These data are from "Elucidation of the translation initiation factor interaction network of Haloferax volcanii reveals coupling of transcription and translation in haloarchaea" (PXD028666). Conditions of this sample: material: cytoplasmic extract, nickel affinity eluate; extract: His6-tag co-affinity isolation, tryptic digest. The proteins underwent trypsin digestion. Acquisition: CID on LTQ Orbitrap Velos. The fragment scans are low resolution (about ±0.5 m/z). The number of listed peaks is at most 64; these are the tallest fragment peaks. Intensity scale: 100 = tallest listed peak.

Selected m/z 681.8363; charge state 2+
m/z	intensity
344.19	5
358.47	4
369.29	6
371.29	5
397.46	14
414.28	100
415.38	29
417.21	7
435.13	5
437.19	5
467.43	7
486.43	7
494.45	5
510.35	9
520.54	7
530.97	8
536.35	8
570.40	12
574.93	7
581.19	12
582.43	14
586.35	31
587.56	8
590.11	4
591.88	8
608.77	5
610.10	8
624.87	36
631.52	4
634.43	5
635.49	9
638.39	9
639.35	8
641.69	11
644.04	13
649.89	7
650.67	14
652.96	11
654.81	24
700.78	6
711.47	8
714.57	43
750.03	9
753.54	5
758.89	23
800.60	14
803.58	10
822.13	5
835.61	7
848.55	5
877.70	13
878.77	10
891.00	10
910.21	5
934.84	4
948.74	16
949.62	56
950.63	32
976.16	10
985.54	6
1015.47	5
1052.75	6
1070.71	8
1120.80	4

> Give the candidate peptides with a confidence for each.
DVEAAYKGDPAAR
Probability correct: 99%

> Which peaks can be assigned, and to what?
- y4, 414.28
- y6, 586.35
- y7, 714.57
- y8, 877.70
- y9, 948.74
- y10++, 510.35
- y11++, 574.93
- b3, 344.19
- b5, 486.43
- b9, 949.62
- b6-H2O, 631.52
- b4-H2O or y4-NH3, 397.46
- b9 isotope, 950.63

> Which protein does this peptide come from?
serine O-acetyltransferase (FQA18_17640, A0A6C0UYX3), residues 110 to 122; it is shared, with other genes numbering 1.

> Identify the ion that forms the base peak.
m/z 414.28 is assigned as y4, that is, the last 4 residues (PAAR), charge 1+.

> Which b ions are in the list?
b3, b5 and b9.

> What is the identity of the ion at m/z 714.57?
The peak at m/z 714.57 is the ion y7, which here means the last 7 residues (KGDPAAR), charge 1+.